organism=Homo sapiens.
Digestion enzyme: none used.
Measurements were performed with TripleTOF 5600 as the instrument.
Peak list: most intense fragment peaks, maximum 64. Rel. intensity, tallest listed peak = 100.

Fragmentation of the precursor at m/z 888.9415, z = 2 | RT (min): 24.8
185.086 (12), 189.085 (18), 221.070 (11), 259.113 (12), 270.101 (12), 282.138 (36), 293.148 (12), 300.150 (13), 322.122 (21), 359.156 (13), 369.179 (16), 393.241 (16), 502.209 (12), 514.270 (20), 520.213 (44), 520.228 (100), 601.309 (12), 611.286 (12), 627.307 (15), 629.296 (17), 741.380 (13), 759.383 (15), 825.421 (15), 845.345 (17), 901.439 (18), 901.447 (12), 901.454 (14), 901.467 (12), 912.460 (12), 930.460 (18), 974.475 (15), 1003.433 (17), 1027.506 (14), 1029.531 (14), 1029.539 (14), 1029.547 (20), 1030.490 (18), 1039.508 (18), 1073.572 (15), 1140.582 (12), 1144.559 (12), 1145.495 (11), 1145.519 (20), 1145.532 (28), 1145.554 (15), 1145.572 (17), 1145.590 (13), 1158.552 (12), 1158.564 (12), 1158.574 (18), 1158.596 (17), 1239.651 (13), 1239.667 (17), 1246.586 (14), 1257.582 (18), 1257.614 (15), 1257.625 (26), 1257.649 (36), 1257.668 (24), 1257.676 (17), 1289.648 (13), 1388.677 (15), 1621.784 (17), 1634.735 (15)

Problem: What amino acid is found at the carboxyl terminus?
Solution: D, aspartate.

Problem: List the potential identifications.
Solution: SPPPYSSITVEVPTTSD
Reliability: 99%

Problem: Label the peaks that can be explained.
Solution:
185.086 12 b2+
189.085 18 ?
221.070 11 y2+
259.113 12 ?
270.101 12 ?
282.138 36 b3+
293.148 12 ?
300.150 13 PTT internal
322.122 21 y3+
359.156 13 ?
369.179 16 ?
393.241 16 ?
502.209 12 y5-H2O+
514.270 20 ?
520.213 44 ?
520.228 100 y5+
601.309 12 ?
611.286 12 b6-H2O+
627.307 15 ?
629.296 17 b6+
741.380 13 ?
759.383 15 ?
825.421 15 ?
845.345 17 ?
901.439 18 ?
901.447 12 ?
901.454 14 ?
901.467 12 ?
912.460 12 b9-H2O+
930.460 18 b9+
974.475 15 ?
1003.433 17 ?
1027.506 14 ?
1029.531 14 b10+
1029.539 14 ?
1029.547 20 ?
1030.490 18 ?
1039.508 18 ?
1073.572 15 ?
1140.582 12 b11-H2O+
1144.559 12 ?
1145.495 11 ?
1145.519 20 ?
1145.532 28 ?
1145.554 15 ?
1145.572 17 ?
1145.590 13 ?
1158.552 12 ?
1158.564 12 b11+
1158.574 18 ?
1158.596 17 ?
1239.651 13 b12-H2O+
1239.667 17 ?
1246.586 14 ?
1257.582 18 ?
1257.614 15 ?
1257.625 26 b12+
1257.649 36 ?
1257.668 24 ?
1257.676 17 ?
1289.648 13 ?
1388.677 15 ?
1621.784 17 ?
1634.735 15 ?

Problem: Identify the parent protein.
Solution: NEDD4 family-interacting protein 2 (NDFIP2, Q9NV92), residues 147 to 163.